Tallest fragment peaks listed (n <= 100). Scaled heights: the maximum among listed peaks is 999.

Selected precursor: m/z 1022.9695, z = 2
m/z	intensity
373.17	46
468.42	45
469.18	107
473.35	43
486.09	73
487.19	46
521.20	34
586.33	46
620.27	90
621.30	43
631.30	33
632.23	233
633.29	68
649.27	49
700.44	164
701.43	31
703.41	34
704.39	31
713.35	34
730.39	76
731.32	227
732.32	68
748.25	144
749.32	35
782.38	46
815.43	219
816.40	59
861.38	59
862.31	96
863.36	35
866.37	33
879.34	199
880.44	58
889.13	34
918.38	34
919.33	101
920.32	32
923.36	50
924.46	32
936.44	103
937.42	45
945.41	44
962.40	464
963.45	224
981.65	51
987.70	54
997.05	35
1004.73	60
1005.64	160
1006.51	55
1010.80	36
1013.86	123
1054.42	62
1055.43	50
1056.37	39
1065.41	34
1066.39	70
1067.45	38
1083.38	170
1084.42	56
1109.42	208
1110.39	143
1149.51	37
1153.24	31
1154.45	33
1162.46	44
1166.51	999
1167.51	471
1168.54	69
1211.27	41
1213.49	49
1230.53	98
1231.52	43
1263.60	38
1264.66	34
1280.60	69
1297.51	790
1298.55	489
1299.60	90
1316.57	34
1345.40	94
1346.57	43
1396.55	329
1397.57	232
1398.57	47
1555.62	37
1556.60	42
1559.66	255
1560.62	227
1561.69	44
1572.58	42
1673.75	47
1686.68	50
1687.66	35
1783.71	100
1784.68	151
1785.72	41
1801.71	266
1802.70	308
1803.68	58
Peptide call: QDEIYVMGFFDNLNDPK
Match probability: 95%
Modifications: none
Molecular formula: C92H133N21O30S
Calculated monoisotopic mass: 2043.9248 Da
Backbone bonds with an ion: 12 of 16
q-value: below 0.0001
Precursor neutral mass: 2043.924 Da
Peaks accounted for: y10 (1166.51) | y11 (1297.51) | y11 iso1 (1298.55) | y10 iso1 (1167.51) | y8 (962.40) | y12 (1396.55) | b15 or y15 (1801.71) | y13 (1559.66) | b5-NH3 (632.23) | y12 iso1 (1397.57) | y13 iso1 (1560.62) | b6-NH3 (731.32) | y8 iso1 (963.45) | y7 (815.43) | y9 (1109.42) | b7 (879.34) | b9 (1083.38) | y6 (700.44) | b15-NH3 (1784.68) | b6 (748.25) | y9 iso1 (1110.39) | precursor-H2O^2 (1013.86) | b4-NH3 (469.18) | b8 (936.44) | b8-NH3 (919.33) | b15-H2O (1783.71) | b10 (1230.53) | b7-NH3 (862.31) | b11 (1345.40) | b4 (486.09) | b9-NH3 (1066.39) | y11-NH3 (1280.60) | b6-NH3 iso1 (732.32) | b5-NH3 iso1 (633.29) | y7 iso1 (816.40) | b7-H2O (861.38) | b7 iso1 (880.44) | b9 iso1 (1084.42) | b14 (1686.68) | b10-NH3 (1213.49) | b3 (373.17) | y5 (586.33) | b8 iso1 (937.42) | y8-NH3 (945.41) | b10 iso1 (1231.52) | b11 iso1 (1346.57) | b13 (1572.58) | b13-NH3 iso1 (1556.60) | b15-NH3 iso1 (1785.72) | b9-NH3 iso1 (1067.45) | y10-NH3 (1149.51) | b13-NH3 (1555.62) | b6 iso1 (749.32) | b14 iso1 (1687.66) | b7-NH3 iso1 (863.36) | b8-H2O (918.38) | b9-H2O (1065.41) | b5-H2O (631.30) | b8-NH3 iso1 (920.32) | y6 iso1 (701.43)

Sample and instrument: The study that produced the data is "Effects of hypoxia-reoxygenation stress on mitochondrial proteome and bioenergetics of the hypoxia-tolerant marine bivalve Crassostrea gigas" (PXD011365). The specimen is from Magallana gigas. Recorded for this sample: material: gill mitochondria; extract: phosphoprotein-enriched mitochondrial proteins. Digest: trypsin. Fragment m/z values are accurate only to about 0.5.